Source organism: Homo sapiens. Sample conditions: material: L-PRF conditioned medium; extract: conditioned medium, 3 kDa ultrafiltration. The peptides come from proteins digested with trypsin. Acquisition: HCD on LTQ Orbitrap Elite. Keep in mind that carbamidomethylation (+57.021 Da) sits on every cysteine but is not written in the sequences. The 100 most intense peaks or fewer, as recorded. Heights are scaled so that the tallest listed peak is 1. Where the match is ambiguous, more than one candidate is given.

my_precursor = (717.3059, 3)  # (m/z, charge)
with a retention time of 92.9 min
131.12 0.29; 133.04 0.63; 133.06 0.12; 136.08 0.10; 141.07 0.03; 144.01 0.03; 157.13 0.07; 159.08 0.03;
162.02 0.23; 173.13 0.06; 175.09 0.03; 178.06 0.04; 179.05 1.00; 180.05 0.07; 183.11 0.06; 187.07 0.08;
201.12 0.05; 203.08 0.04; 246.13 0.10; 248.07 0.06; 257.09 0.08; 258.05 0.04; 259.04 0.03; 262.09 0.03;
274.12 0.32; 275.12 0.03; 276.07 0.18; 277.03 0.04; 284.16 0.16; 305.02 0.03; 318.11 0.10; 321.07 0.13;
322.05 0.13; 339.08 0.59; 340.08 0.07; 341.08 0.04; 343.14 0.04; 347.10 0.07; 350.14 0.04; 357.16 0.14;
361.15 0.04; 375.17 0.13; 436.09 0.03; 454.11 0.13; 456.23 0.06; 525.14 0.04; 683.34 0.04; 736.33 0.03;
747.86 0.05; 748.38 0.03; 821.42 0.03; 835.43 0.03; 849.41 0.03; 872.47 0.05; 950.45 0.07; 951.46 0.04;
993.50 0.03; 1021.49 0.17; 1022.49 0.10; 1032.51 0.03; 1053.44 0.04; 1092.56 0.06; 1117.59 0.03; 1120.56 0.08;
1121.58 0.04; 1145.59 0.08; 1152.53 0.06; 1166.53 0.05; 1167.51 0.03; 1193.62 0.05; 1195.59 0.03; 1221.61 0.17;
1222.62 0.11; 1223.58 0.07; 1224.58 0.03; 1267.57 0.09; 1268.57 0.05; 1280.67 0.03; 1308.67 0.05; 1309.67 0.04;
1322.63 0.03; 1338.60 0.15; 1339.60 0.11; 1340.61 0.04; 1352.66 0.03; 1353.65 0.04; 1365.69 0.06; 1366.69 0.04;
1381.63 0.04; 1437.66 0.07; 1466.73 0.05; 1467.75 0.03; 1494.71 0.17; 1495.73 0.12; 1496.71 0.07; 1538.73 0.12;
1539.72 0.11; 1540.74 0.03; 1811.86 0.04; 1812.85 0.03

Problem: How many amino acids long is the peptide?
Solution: Residue count: 18.

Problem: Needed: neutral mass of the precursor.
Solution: 2148.896 Da = 3 × (m/z − 1.00728).

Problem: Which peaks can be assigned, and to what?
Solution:
- 179.05: y1
- 133.04: imm. C(cam)
- 339.08: y2
- 274.12: b2
- 1494.71: b13
- 357.16: b3-H2O
- 454.11: y3
- 375.17: b3
- 321.07: y2-H2O
- 136.08: imm. Y
- 246.13: a2
- 318.11: int(GEM)
- 1145.59: b10
- 180.05: y1 iso1
- 340.08: y2 iso1
- 347.10: int(ADC)
- 456.23: b4-H2O
- 1365.69: b12
- 1308.67: b11
- 1466.73: a13
- 747.86: b13²⁺
- 1309.67: b11 iso1
- 525.14: y4
- 343.14: int(CTV-H2O)
- 1366.69: b12 iso1
- 361.15: int(CTV)
- 1811.86: b16
- 350.14: int(YGE)
- 683.34: b12²⁺
- 1812.85: b16 iso1
- 1467.75: a13 iso1
- 1280.67: a11
- 275.12: b2 iso1
- 1117.59: a10
- 436.09: y3-H2O

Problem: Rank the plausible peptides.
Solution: LCTVATLRETYGEMADCC
Chance of being right: 0.99

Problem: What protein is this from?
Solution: Albumin (ALB, P02768), residues 98 to 115.

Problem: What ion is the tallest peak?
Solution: The peak at m/z 179.05 comes from y1, that is, the last residue (C), charge 1+.

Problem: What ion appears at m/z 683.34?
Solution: The m/z 683.34 peak is b12²⁺, meaning the first 12 residues (LCTVATLRETYG), charge 2+.